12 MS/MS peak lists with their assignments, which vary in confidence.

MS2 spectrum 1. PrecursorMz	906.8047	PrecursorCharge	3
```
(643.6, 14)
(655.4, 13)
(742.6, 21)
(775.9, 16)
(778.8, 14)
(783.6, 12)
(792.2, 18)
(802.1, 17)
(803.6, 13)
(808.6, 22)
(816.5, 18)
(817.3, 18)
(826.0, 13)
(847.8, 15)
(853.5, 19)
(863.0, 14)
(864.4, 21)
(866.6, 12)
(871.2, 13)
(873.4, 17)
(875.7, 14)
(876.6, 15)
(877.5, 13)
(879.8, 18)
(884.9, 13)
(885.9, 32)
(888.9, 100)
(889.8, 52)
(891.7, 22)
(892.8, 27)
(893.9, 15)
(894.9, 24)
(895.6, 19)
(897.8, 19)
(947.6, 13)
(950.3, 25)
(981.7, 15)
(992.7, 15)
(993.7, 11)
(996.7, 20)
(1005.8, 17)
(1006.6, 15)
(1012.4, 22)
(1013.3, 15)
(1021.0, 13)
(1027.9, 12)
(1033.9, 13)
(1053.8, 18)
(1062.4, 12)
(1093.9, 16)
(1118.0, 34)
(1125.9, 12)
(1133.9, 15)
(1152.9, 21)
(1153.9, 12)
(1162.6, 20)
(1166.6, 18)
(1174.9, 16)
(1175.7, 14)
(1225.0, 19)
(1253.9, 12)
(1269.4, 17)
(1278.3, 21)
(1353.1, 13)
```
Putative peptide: SLAVYYSLVENIINFTSQEEASIK
Match probability: 35%
Peak assignments: 864.4 b15²⁺, 891.7 y8, 992.7 y9, 993.7 y9+i, 996.7 b9, 1125.9 b10, 1174.9 y20²⁺, 1253.9 y11

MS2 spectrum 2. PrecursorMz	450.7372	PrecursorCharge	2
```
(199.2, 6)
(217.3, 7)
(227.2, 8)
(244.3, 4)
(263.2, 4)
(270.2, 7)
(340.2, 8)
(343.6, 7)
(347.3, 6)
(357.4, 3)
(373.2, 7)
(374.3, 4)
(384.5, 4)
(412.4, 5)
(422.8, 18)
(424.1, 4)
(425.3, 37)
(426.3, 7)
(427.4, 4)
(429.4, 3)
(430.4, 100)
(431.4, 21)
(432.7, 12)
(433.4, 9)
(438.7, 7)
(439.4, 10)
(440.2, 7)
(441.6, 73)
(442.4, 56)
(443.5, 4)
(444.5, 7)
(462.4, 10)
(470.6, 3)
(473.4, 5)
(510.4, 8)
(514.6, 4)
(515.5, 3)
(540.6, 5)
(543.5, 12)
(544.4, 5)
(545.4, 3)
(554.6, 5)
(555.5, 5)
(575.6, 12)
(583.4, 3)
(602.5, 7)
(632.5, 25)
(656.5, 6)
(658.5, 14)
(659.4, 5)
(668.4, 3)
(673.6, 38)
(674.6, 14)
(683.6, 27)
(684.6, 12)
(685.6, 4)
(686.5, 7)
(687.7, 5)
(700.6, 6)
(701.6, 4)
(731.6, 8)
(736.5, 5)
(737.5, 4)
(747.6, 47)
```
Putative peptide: unknown

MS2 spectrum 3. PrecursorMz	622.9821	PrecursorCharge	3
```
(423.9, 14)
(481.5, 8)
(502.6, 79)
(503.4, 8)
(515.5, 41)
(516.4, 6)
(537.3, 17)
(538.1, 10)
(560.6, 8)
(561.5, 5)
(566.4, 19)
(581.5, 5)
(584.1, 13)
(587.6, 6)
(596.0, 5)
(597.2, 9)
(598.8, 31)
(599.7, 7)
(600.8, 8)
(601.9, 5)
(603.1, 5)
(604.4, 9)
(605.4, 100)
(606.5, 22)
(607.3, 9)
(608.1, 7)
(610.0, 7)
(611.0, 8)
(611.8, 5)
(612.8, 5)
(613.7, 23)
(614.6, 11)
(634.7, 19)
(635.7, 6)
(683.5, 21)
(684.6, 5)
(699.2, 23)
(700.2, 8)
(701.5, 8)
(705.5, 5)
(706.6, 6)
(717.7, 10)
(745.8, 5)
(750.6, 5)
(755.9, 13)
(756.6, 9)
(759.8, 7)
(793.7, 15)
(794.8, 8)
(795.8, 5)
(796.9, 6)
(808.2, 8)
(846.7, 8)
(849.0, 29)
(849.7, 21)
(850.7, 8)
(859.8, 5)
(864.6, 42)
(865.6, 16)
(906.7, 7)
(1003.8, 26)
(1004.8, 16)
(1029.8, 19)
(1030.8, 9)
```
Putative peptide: none found

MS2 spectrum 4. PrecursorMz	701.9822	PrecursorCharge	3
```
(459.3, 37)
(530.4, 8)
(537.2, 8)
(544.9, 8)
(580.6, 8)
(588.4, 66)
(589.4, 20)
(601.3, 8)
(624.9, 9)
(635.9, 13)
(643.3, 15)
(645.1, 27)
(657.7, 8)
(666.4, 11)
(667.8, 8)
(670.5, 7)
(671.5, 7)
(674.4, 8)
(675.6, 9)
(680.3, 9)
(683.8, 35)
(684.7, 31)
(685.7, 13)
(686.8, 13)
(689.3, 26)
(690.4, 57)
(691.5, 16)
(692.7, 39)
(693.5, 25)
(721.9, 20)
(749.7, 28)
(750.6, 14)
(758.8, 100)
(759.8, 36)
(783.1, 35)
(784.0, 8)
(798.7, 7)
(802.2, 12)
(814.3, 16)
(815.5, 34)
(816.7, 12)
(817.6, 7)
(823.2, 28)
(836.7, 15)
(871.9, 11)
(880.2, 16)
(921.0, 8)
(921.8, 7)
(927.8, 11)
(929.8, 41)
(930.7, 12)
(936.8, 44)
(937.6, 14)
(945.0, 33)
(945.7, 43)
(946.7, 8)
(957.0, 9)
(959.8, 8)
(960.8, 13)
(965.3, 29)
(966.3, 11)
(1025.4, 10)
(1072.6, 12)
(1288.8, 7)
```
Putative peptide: DVSIM[+15.9949]HEDESENLENVAR at M+1
Match probability: 20%
Runners-up: GVDSNGDGLVDFLEFKNMM[+15.9949] (prob. 15%); GVDSNGDGLVDFLEFKNM[+15.9949]M (prob. 10%)
Peak assignments for the leading candidate: 459.3 y4, 580.6 b10²⁺, 588.4 y5, 589.4 y5+i, 635.9 b11-H2O²⁺, 645.1 b11²⁺, 671.5 a6, 758.8 b13²⁺, 798.7 y7-NH3, 815.5 y7, 816.7 y7+i, 823.2 b14²⁺, 880.2 b15²⁺, 929.8 b16²⁺, 945.0 y16²⁺, 965.3 b17²⁺, 1072.6 b9, 1288.8 b11

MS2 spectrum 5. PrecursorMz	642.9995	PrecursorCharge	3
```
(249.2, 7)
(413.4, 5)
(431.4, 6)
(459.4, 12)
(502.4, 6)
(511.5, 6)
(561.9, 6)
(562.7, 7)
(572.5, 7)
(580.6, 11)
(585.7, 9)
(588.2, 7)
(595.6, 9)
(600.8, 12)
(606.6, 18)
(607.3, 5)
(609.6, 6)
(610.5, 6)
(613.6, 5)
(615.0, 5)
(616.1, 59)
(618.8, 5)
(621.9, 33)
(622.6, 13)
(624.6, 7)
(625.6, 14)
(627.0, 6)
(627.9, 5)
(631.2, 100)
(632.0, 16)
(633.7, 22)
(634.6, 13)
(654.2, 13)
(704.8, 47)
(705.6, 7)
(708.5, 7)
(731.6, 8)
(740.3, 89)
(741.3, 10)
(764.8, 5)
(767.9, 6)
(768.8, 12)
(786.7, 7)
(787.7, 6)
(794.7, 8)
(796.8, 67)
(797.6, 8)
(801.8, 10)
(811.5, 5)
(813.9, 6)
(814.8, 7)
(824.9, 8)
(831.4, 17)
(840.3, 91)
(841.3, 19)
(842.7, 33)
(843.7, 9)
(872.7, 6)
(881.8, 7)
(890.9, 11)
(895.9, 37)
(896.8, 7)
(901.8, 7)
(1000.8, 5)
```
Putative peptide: M[+15.9949]TSLATFPTYLLLHM[+15.9949]R
Match probability: 75%
Peak assignments: 249.2 b2, 459.4 y3, 580.6 y9²⁺, 621.9 b11²⁺, 654.2 y10²⁺, 704.8 y11²⁺, 740.3 y12²⁺, 794.7 b14-H2O²⁺, 796.8 y13²⁺, 840.3 y14²⁺, 890.9 y15²⁺

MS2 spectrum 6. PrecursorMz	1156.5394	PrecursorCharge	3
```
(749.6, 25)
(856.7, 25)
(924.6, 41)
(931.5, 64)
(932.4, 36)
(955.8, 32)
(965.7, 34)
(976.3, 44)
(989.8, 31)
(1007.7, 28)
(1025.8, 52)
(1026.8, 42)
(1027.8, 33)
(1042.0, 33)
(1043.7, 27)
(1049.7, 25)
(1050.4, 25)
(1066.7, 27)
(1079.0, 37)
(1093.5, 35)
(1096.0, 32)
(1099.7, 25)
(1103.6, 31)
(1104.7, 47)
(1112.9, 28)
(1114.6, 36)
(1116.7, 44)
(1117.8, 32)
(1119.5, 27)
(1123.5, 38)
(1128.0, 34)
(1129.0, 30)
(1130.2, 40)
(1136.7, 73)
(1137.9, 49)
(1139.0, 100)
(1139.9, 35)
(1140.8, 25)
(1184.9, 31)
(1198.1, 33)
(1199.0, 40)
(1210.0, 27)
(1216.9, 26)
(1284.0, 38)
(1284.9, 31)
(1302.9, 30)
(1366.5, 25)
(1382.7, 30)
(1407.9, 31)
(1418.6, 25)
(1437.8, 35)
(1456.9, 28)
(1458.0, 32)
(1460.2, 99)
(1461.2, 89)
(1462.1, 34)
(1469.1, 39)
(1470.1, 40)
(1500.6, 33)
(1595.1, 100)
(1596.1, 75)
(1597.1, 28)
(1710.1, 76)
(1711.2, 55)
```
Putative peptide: VAYNFSELIEM[+15.9949]HAVDTYGQFFDENEELLK
Match probability: 60%
Peak assignments: 856.7 y7-H2O, 924.6 b8 or y15²⁺, 989.8 y8, 1007.7 y25³⁺, 1136.7 y9, 1137.9 y9+i, 1284.0 y10, 1284.9 y10+i, 1469.1 y12, 1470.1 y12+i

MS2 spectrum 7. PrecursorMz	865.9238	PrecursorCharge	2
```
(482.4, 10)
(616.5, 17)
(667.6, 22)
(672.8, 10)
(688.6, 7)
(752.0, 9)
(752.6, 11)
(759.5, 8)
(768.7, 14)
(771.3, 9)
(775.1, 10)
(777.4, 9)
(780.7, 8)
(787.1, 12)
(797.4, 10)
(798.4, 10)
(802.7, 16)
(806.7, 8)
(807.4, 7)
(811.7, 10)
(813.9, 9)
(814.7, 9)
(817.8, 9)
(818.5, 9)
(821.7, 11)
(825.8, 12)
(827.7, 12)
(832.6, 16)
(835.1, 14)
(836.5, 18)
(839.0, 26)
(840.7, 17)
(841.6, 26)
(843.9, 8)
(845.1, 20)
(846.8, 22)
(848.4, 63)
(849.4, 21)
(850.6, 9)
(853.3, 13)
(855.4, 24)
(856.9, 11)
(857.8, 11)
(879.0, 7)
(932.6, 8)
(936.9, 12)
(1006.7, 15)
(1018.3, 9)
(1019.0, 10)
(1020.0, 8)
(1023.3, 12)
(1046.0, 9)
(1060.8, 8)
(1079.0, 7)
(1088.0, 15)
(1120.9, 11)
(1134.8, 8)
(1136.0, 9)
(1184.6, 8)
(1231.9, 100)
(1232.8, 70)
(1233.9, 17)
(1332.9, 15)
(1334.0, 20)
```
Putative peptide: VEAVTPGADGDVNAM[+15.9949]LR
Match probability: 50%
Peak assignments: 482.4 b5-H2O, 616.5 y12²⁺, 840.7 b9, 1006.7 y9, 1060.8 y10-NH3, 1134.8 y11, 1231.9 y12, 1232.8 y12+i, 1332.9 y13

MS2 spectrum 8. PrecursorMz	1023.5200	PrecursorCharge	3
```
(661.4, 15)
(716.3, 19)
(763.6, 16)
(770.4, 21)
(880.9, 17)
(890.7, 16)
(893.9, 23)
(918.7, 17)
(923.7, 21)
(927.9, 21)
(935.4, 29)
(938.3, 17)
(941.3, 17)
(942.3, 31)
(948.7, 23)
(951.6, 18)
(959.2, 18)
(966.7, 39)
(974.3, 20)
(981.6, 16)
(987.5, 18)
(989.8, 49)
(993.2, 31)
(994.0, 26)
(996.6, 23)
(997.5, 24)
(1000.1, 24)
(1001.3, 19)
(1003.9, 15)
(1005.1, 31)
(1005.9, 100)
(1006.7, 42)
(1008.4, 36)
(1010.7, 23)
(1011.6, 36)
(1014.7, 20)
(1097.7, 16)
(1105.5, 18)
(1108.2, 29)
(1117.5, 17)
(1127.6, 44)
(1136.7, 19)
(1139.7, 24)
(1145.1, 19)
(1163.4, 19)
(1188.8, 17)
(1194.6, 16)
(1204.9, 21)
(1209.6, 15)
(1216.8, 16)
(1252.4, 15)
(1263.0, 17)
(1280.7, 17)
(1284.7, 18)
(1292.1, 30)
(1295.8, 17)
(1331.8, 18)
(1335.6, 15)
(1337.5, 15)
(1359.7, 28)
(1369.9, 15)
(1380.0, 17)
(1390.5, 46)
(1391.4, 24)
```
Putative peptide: no confident match

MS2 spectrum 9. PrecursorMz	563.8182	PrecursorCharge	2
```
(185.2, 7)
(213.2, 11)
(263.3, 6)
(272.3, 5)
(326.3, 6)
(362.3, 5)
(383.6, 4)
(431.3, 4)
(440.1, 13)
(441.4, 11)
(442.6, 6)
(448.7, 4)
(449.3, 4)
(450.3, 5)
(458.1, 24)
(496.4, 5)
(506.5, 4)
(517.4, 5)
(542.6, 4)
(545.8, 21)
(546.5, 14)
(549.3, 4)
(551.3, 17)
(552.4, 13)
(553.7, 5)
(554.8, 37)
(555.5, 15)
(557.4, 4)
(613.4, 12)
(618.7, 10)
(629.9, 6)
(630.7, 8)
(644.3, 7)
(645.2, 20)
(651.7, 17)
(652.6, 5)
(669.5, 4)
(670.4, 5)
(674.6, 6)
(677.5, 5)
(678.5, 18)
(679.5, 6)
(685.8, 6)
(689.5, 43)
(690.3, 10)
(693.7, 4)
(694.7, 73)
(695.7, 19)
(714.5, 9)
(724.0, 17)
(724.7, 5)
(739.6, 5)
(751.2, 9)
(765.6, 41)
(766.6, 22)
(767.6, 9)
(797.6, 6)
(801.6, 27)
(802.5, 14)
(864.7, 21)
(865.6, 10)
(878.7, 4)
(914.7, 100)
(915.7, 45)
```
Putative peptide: IVLSTYQFR
Match probability: 50%
Peak assignments: 185.2 a2, 213.2 b2, 326.3 b3, 450.3 y3, 458.1 y7²⁺, 496.4 b5-H2O, 554.8 p-H2O²⁺, 613.4 y4, 677.5 b6, 714.5 y5, 801.6 y6, 802.5 y6+i, 914.7 y7, 915.7 y7+i

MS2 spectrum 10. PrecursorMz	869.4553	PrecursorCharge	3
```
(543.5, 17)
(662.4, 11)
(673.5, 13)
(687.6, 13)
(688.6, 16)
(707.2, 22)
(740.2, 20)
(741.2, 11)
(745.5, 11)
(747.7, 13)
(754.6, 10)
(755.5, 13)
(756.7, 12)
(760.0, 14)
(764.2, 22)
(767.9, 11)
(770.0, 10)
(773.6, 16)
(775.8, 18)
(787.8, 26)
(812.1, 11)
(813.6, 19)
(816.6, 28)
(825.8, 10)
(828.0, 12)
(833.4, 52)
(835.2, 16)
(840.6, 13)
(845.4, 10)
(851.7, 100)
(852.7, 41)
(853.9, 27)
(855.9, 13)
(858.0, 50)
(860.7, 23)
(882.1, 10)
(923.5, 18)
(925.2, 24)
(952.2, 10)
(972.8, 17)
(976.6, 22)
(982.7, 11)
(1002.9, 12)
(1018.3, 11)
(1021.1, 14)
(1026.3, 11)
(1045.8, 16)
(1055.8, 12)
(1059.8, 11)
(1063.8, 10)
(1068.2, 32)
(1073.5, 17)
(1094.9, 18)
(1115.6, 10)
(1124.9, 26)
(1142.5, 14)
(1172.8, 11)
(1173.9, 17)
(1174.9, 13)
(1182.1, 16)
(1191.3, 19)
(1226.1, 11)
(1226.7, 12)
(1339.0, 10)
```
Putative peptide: unidentified

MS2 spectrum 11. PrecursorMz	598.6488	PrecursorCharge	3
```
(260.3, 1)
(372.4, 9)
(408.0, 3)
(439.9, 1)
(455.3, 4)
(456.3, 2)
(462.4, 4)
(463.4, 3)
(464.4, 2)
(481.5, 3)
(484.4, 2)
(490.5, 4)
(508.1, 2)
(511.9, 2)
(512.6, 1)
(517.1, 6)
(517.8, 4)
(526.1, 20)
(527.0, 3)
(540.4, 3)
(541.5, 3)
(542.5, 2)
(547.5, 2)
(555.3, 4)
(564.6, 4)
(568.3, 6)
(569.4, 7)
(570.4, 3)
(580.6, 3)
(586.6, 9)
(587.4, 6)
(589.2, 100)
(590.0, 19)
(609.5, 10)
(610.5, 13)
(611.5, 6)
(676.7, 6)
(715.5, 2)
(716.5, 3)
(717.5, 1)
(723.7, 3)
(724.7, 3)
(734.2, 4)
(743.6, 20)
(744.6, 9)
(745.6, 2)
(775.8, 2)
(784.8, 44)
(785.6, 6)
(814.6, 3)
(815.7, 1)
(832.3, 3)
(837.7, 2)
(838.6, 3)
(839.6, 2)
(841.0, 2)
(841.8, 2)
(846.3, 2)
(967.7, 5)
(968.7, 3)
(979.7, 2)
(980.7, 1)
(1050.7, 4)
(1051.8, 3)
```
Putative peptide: no reliable match

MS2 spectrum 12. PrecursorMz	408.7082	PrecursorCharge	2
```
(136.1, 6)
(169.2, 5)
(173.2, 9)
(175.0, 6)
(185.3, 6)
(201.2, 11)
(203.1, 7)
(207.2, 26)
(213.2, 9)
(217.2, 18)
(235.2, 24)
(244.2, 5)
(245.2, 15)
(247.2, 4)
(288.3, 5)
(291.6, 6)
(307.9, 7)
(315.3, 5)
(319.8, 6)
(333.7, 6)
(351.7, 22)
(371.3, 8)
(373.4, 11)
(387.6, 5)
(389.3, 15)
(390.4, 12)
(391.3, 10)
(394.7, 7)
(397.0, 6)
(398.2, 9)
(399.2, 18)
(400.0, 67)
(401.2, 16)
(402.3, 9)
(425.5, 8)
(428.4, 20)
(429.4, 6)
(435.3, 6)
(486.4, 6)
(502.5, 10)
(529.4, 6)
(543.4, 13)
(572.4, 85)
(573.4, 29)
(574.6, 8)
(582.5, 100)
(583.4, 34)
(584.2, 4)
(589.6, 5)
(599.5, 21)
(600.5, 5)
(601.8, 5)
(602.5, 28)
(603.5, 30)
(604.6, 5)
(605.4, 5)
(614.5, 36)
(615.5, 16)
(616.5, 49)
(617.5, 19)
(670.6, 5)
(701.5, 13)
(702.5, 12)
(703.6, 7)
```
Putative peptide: NDTLEPK
Match probability: 35%
Runners-up: TAAAPEEK (prob. 15%); TAAAEEPK (prob. 5%)
Peak assignments for the leading candidate: 213.2 b2-NH3, 244.2 y2, 351.7 y6²⁺, 373.4 y3, 400.0 p-H2O²⁺, 486.4 y4

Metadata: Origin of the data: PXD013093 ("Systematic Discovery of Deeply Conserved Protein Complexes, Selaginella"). The sample was sourced from Selaginella moellendorffii. enzyme=trypsin. For these measurements the instrument was Orbitrap Fusion Lumos. Fragment masses are of low resolution, good to about 0.5 m/z.